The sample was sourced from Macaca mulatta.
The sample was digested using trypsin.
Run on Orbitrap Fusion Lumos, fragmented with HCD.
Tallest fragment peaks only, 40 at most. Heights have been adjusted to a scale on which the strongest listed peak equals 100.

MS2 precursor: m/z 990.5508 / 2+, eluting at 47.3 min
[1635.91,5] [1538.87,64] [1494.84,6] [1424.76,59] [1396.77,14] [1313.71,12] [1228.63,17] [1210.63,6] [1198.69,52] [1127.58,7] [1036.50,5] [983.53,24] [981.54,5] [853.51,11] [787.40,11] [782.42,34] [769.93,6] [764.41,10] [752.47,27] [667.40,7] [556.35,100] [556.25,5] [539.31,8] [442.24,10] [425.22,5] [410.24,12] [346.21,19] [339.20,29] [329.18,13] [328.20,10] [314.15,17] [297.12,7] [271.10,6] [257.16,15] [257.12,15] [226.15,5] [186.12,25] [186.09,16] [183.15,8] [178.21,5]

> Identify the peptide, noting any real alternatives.
ANAGKPKDPTFTPVPIQAK
Probability correct: 99%

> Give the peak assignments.
m/z 186.09: b2
m/z 186.12: internal-GK
m/z 226.15: internal-KP
m/z 257.12: b3
m/z 257.16: internal-AGK
m/z 297.12: b4-NH3
m/z 314.15: b4
m/z 328.20: y3-H2O
m/z 329.18: y3-NH3
m/z 339.20: internal-PIQ
m/z 346.21: y3
m/z 410.24: internal-PIQA
m/z 425.22: b5-NH3
m/z 442.24: b5
m/z 556.35: y5
m/z 667.40: b7
m/z 752.47: y7
m/z 764.41: b8-H2O
m/z 769.93: y14++
m/z 782.42: b8
m/z 853.51: y8
m/z 981.54: precursor-H2O++
m/z 1127.58: b11
m/z 1198.69: y11
m/z 1210.63: b12-H2O
m/z 1228.63: b12
m/z 1313.71: y12
m/z 1396.77: a14
m/z 1424.76: b14
m/z 1538.87: y14

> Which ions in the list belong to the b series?
b2, b3, b4, b5, b7, b8, b11, b12 and b14.

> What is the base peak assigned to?
At m/z 556.35 the ion is y5, which denotes the last 5 residues (PIQAK), charge 1+.

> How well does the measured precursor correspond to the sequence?
The deviation from the calculated m/z of 990.5493 is +1.5 ppm.